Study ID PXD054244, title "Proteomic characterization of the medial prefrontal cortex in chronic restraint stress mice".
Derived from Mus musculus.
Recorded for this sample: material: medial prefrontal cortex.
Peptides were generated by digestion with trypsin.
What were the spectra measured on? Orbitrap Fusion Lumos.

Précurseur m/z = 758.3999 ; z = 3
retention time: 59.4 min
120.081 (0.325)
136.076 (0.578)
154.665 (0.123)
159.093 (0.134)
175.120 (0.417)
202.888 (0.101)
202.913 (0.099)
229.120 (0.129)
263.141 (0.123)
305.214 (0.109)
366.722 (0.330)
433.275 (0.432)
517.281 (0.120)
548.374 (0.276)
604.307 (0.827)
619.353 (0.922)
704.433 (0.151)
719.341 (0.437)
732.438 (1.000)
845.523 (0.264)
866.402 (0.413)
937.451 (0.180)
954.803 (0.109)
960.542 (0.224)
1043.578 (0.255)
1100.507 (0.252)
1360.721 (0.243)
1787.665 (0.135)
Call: (tmtpro)-QWLIDTLYAFNSGAVDR, 0.90
Mass error: -1.5 ppm
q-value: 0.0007
Source protein: 26S proteasome non-ATPase regulatory subunit 13 (Psmd13, Q9WVJ2)
Precursor neutral mass: 2272.178 Da
Residues whose order the peaks leave open: T6-N11, G13-D16
Fragment matches: [(120.081, "Imm-F"), (136.076, "Imm-Y"), (159.093, "Imm-W"), (175.120, "y1+"), (229.120, "int. ID"), (305.214, "intact tag"), (433.275, "b1+"), (517.281, "y5+"), (604.307, "y6+"), (619.353, "b2+"), (732.438, "b3+"), (845.523, "b4+"), (960.542, "b5+"), (1043.578, "b6-H2O+")]